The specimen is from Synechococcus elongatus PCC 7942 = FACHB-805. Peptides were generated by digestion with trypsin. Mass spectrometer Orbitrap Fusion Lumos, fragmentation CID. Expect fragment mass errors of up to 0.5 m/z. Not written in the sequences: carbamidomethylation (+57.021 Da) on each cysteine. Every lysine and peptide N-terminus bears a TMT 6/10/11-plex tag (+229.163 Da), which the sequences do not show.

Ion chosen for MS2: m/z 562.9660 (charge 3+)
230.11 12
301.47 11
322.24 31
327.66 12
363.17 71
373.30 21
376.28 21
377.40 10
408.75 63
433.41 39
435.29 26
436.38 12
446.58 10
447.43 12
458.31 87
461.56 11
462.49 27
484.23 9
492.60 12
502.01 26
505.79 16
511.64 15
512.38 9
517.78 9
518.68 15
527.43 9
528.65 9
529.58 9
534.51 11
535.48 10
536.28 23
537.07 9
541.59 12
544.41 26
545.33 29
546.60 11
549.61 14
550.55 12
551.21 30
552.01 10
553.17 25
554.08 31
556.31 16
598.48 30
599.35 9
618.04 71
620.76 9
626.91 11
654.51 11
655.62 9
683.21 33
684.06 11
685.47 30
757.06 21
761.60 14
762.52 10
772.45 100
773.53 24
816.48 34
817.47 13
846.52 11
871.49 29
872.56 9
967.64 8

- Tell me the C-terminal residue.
  R (arginine).

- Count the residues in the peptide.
  A total of 13 residues.

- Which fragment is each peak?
  y(2): 322.24
b(6)^2: 408.75
y(3): 435.29
b(7)^2: 458.31
b(8)^2: 502.01
b(9)^2: 545.33
y(4): 598.48
y(4) isotope: 599.35
b(10)-H2O^2: 618.04
b(10)^2: 626.91
b(11)^2: 683.21
y(5): 685.47
b(12)^2: 757.06
y(6): 772.45
y(6) isotope: 773.53
b(6): 816.48
b(6) isotope: 817.47
y(7): 871.49
y(7) isotope: 872.56

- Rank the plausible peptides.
  GAINCAVSSYLFR
Chance of being right: 0.99

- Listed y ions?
  y2, y3, y4, y5, y6 and y7.

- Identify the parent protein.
  Phosphoribosylaminoimidazole-succinocarboxamide synthase (purC, Q31PR2), residues 45 to 57; number of other genes with the same peptide: 1.

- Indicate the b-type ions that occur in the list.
  b6, b7, b8, b9, b10, b11 and b12.

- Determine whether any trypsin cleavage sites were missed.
  The peptide contains none.